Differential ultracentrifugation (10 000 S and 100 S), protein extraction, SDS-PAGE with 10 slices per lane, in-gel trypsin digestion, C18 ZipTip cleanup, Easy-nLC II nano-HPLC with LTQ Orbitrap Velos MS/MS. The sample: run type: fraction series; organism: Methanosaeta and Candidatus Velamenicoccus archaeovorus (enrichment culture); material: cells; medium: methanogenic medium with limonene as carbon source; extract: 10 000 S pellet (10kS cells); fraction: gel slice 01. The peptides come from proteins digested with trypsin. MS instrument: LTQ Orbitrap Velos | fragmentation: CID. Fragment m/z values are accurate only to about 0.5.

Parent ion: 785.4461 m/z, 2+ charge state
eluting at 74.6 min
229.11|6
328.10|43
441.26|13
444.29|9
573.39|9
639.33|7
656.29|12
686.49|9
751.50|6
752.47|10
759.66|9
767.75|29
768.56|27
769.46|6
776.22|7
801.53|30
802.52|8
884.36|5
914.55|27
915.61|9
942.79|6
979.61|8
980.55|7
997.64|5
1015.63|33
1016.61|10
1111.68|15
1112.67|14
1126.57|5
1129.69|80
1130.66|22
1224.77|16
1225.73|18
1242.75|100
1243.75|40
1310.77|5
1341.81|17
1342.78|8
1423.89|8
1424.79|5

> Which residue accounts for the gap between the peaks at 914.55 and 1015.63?
The observed gap, 101.08, agrees with the residue mass of threonine (T), 101.05.

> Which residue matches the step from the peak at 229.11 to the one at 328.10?
Delta = 98.99; match: valine (V) (residue mass 99.07).

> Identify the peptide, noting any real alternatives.
NNVLNTLDLEALLK 99%

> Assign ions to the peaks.
444.29  y4+
573.39  y5+ +E
686.49  y6+ +L
801.53  y7+ +D
914.55  y8+ +L
1015.63  y9+ +T
1129.69  y10+ +N
1242.75  y11+ +L
1341.81  y12+ +V
229.11  b2+ +NN
328.10  b3+ +V
441.26  b4+ +L
656.29  b6+ +NT
769.46  b7+ +L
884.36  b8+ +D
1126.57  b10+ +LE
1310.77  b12+ +AL
1423.89  b13+ +L
1111.68  y10-H2O+
1224.77  y11-H2O+
1225.73  y11-NH3+
639.33  b6-NH3+
751.50  b7-H2O+
752.47  b7-NH3+
979.61  b9-H2O+
802.52  y7+ M+1
915.61  y8+ M+1
1016.61  y9+ M+1
1130.66  y10+ M+1
1243.75  y11+ M+1
1342.78  y12+ M+1
1424.79  b13+ M+1

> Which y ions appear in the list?
y4, y5, y6, y7, y8, y9, y10, y11 and y12.

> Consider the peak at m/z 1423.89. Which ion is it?
m/z 1423.89 is b13+: the first 13 residues (NNVLNTLDLEALL), charge 1+.